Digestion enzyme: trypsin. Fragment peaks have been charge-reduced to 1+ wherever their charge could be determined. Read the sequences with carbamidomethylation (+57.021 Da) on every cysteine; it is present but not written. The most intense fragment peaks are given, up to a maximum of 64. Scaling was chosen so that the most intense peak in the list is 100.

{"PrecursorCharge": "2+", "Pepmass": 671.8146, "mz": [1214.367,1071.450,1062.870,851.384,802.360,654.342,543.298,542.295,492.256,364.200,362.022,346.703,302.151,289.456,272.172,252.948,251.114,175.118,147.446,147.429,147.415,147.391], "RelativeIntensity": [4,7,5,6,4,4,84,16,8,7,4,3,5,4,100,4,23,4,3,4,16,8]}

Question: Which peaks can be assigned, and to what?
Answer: 175.118 (y1), 272.172 (y2), 851.384 (y7), 251.114 (b2), 364.200 (b3), 492.256 (b4), 802.360 (b6), 1071.450 (b9)

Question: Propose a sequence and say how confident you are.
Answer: (ac)-AHLQYM(ox)PGDPR 99%